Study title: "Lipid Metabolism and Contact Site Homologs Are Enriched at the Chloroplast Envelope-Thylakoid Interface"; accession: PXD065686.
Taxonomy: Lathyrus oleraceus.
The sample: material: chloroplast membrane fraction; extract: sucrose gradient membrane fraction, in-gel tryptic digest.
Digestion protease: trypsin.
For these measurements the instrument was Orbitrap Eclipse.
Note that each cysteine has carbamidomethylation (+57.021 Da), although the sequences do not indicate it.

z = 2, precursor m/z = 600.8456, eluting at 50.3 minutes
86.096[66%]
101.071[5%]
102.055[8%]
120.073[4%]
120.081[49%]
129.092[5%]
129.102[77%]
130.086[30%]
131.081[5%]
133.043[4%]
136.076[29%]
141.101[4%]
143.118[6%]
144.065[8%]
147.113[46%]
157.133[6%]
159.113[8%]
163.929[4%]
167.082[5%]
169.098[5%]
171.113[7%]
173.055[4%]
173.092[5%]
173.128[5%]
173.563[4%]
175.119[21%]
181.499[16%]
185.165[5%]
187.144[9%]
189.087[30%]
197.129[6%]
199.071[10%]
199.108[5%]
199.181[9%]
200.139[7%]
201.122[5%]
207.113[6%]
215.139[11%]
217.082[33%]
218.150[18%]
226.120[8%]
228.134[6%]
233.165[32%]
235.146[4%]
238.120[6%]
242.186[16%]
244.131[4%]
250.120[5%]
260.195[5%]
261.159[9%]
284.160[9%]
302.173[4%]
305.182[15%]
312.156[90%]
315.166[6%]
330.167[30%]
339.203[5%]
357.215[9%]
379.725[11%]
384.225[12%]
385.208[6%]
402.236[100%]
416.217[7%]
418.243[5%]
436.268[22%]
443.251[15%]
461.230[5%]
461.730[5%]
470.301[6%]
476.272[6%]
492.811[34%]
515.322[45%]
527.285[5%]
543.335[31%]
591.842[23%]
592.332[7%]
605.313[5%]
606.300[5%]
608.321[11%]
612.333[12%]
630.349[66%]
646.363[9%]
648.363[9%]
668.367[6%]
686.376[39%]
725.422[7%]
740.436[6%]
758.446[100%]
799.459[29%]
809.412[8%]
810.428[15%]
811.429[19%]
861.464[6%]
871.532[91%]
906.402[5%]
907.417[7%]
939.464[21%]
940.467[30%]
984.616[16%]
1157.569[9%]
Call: DTILKDIPSAK (99%)
Mods: none | Formula: C53H93N13O18 | Theoretical neutral mass: 1199.6762 Da | Explained intensity: 69% | Precursor neutral mass: 1199.677 Da | Residues the ladder does not order: none
Annotated peaks: 147.113 is y1; 218.150 is y2; 305.182 is y3; 402.236 is y4; 515.322 is y5; 630.349 is y6; 758.446 is y7; 379.725 is y7++; 871.532 is y8; 436.268 is y8++; 984.616 is y9; 492.811 is y9++; 543.335 is y10++; 217.082 is b2; 330.167 is b3; 443.251 is b4; 686.376 is b6; 799.459 is b7; 129.102 is y1-H2O; 130.086 is y1-NH3; 200.139 is y2-H2O; 201.122 is y2-NH3; 384.225 is y4-H2O; 385.208 is y4-NH3; 612.333 is y6-H2O; 740.436 is y7-H2O; 199.071 is b2-H2O; 312.156 is b3-H2O; 668.367 is b6-H2O; 189.087 is a2; 302.173 is a3; 591.842 is parent-H2O++; 592.332 is parent-NH3++; 187.144 is int. TI-CO; 197.129 is int. TI-H2O; 215.139 is int. TI; 242.186 is int. LK; 244.131 is int. KD; 357.215 is int. LKD; 470.301 is int. ILKD; 86.096 is L/I immonium